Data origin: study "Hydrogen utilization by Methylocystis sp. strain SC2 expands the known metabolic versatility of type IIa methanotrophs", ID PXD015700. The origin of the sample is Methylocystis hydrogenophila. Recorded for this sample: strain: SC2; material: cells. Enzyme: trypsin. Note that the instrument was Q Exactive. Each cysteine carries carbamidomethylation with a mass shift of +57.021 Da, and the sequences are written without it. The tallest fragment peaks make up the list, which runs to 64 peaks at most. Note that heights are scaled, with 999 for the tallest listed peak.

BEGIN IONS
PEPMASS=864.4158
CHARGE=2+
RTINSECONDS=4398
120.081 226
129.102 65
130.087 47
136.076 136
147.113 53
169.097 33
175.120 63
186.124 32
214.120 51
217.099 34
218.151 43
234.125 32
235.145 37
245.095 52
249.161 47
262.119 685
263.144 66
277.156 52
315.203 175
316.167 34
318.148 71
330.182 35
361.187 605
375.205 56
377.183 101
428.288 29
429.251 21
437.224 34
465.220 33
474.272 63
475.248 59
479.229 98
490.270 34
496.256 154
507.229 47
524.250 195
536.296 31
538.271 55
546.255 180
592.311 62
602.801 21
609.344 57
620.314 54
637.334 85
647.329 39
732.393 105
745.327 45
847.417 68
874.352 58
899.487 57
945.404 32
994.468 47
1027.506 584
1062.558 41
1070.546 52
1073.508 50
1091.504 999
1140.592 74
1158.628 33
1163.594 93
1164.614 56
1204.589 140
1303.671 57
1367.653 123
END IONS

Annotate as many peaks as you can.
120.081 → immonium F
129.102 → y1-18
130.087 → y1-17
136.076 → immonium Y
147.113 → y1
186.124 → int NV-28
214.120 → int NV
218.151 → y2
234.125 → a2
245.095 → b2-17
249.161 → int YI-28
262.119 → b2
277.156 → int YI
361.187 → b3
377.183 → int NVY
475.248 → y4
490.270 → int NVYI
496.256 → a4
507.229 → b4-17
524.250 → b4
546.255 → y10^2+
602.801 → y11^2+
609.344 → a5
620.314 → b5-17
637.334 → b5
732.393 → y7
847.417 → y8
1027.506 → y10-64
1091.504 → y10
1140.592 → y11-64
1204.589 → y11
1367.653 → y12

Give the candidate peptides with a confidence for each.
FNVYIPM(ox)DGSLQEAK
Probability correct: 0.99